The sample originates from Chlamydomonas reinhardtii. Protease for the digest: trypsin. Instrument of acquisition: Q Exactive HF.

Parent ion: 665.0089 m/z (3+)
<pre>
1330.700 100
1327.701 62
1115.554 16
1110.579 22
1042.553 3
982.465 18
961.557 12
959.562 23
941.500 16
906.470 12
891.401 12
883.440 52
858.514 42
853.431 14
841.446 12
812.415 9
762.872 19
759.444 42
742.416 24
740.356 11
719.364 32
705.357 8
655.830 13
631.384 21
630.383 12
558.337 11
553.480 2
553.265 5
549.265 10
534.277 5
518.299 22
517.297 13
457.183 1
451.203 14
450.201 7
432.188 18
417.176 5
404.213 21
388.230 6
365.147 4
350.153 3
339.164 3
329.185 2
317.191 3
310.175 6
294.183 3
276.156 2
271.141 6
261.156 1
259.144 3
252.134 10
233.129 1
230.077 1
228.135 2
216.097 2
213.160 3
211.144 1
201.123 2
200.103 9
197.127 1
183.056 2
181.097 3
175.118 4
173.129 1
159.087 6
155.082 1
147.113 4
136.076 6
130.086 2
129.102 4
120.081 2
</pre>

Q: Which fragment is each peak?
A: 147.113 -> y1 +K, 310.175 -> y2 +Y, 740.356 -> y6, 853.431 -> y7 +I, 982.465 -> y8 +E, 1110.579 -> y9 +K, 705.357 -> y12^2+ +GEI, 762.872 -> y13^2+ +N(+0.98), 812.415 -> y14^2+ +V, 200.103 -> b2 +AQ, 271.141 -> b3 +A, 883.440 -> b9, 129.102 -> y1-H2O, 130.086 -> y1-NH3, 136.076 -> immonium Y

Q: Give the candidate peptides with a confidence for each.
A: AQAVVN(+0.98)GEIKEISLDDYK, probability 0.98